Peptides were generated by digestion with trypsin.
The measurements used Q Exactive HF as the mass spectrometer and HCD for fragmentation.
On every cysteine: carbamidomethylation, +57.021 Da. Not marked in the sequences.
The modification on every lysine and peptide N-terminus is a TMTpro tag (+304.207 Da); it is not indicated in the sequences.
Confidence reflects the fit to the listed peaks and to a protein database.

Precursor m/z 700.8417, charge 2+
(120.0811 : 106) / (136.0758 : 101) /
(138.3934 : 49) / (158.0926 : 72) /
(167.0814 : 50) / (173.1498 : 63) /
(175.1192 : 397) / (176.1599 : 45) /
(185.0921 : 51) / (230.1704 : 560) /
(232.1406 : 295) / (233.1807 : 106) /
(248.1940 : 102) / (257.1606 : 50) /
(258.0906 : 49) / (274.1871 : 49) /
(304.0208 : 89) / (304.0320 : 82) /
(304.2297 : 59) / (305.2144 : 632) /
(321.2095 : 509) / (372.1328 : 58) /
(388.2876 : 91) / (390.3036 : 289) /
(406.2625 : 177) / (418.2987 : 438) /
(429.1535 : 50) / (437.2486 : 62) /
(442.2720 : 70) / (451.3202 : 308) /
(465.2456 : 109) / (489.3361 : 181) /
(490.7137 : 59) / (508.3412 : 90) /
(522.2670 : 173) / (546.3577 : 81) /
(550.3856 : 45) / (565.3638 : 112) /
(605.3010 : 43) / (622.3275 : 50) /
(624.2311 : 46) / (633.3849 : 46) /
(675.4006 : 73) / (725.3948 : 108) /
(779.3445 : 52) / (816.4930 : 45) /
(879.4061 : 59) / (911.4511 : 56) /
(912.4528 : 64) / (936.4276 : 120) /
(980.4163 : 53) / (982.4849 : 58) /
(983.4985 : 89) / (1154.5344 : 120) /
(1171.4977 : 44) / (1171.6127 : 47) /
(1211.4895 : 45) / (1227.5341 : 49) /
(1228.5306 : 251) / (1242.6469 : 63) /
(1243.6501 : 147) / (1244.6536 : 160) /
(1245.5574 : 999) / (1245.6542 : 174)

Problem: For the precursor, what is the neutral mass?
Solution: Neutral mass: 1399.669 Da; formula: (m/z − 1.00728) × 2.

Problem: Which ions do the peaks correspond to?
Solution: [(175.1192, "y(1)"), (274.1871, "y(2)"), (622.3275, "y(5)"), (879.4061, "y(7)"), (936.4276, "y(8)"), (465.2456, "b(1)"), (522.2670, "b(2)"), (779.3445, "b(4)"), (980.4163, "b(6)"), (158.0926, "y(1)-NH3"), (257.1606, "y(2)-NH3"), (605.3010, "y(5)-NH3"), (437.2486, "a(1)"), (120.0811, "immonium F"), (305.2144, "intact tag")]

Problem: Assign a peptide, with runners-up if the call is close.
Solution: CGPCNSFVR (99%)
Looks chimeric with: LAGECGGK, charge 2, m/z 700.40; its peaks: y(1) 451.3202, b(2) 489.3361, y(2) 508.3412, b(3) 546.3577, y(3) 565.3638, b(4) 675.4006, y(4) 725.3948, y(6) 911.4511, y(7) 982.4849